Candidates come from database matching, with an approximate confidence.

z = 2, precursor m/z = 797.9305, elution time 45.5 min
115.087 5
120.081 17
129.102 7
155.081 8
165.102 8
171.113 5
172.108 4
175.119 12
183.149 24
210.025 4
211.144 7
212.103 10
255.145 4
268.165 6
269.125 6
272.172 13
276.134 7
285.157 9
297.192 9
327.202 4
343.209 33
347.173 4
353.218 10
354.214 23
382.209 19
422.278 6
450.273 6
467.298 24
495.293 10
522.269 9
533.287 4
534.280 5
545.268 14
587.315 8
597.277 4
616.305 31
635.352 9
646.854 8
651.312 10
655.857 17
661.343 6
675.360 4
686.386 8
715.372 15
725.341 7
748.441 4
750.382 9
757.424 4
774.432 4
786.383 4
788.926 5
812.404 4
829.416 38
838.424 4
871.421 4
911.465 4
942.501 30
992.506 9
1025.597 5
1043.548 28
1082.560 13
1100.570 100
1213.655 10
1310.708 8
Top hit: LGGGPIGTLNVASDAPR (confidence 0.99)
Modifications: none | Formula: C68H115N21O23 | Calculated monoisotopic mass: 1593.8475 Da | Mass error: -0.6 ppm | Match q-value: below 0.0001 | Source protein: Transcriptional activator protein traR (FRAAL6620, Q0RBE3) | Taxon: Frankia alni | Measured neutral mass: 1593.846 Da | Order not fixed by the main ion series: L1-G2, S13-D14
Fragment assignments: internal-GP 155.081, b_2 171.113, y_1 175.119, internal-PI-CO 183.149, internal-PI 211.144, internal-GGP 212.103, y_2-NH3 255.145, internal-GPI 268.165, internal-GGGP 269.125, y_2 272.172, b_4 285.157, internal-LNV 327.202, y_3 343.209, a_5 354.214, b_5 382.209, a_6 467.298, b_6 495.293, y_5 545.268, y_6 616.305, b_8-H2O 635.352, y_13-H2O^2 646.854, y_13^2 655.857, y_14-H2O^2 675.360, y_7 715.372, b_9-H2O 748.441, parent-H2O^2 788.926, y_8 829.416, y_9 942.501, y_10 1043.548, y_11-H2O 1082.560, y_11 1100.570, y_12 1213.655, y_13 1310.708

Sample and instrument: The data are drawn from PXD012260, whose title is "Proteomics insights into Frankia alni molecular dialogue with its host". This sample is of Frankia alni ACN14a origin. Experimental condition: strain: ACN14a. Enzyme: trypsin. MS instrument: Q Exactive.